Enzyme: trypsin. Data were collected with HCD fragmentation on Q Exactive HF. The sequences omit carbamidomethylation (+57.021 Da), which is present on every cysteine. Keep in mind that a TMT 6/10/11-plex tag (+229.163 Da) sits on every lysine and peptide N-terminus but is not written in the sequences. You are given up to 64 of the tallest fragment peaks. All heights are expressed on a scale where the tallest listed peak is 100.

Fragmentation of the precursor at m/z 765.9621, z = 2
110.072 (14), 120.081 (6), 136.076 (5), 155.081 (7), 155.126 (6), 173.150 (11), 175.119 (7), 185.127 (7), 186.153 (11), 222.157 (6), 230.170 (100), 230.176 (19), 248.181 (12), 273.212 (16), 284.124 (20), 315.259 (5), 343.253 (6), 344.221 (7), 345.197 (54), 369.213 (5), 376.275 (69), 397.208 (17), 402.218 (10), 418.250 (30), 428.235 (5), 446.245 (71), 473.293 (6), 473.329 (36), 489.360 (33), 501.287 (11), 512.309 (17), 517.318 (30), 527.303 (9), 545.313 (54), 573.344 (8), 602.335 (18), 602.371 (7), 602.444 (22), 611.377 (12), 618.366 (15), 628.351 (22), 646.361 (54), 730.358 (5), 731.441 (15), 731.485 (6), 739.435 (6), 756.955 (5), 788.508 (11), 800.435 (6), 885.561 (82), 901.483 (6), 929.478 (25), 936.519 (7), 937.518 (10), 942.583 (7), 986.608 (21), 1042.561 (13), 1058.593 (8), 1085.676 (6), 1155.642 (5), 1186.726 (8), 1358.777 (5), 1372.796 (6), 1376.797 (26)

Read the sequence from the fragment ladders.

The neutral mass of the precursor (m/z 765.9621, 2+) is 1529.910 Da.

Beginning at water plus a proton (19.018), read the y ions from the C-terminus:
y1 376.275: +357.257 = K(+229.16)
y2 489.360: +113.085 = L/I
y3 602.444: +113.084 = L/I
y4 731.485: +129.041 = E
y5 788.508: +57.023 = G
y6 885.561: +97.053 = P
y7 986.608: +101.047 = T
y8 1085.676: +99.068 = V
y9 1186.726: +101.050 = T
How far from the last y ion to MH+? 344.19 = D with the terminal +229.16

For the b series, read from the N-terminus and start from a proton (1.007):
b1 345.197: +344.190 = D with the terminal +229.16
b2 446.245: +101.048 = T
b3 545.313: +99.068 = V
b4 646.361: +101.048 = T
b6 800.435: +154.074 = possibly G + P
b7 929.478: +129.043 = E
b8 1042.561: +113.083 = L/I
b9 1155.642: +113.081 = L/I
Last b -> MH+ - H2O (whole peptide): 357.26 = K(+229.16)

The peptide assignment is DTVTPGELLK, for which the calculated mass is 1529.907 Da. The steps do not tell L from I, so the letters chosen there are not shown by the ladders.

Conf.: 0.99
Ions assigned: 376.275 = y1; 489.360 = y2; 602.444 = y3; 731.485 = y4; 788.508 = y5; 885.561 = y6; 986.608 = y7; 1085.676 = y8; 1186.726 = y9; 345.197 = b1; 446.245 = b2; 545.313 = b3; 646.361 = b4; 800.435 = b6; 929.478 = b7; 1042.561 = b8; 1155.642 = b9; 428.235 = b2-H2O; 527.303 = b3-H2O; 628.351 = b4-H2O; 418.250 = a2; 517.318 = a3; 618.366 = a4; 901.483 = a7; 756.955 = parent-H2O²⁺; 155.081 = int. PG; 284.124 = int. PGE; 397.208 = int. PGEL; 230.170 = intact tag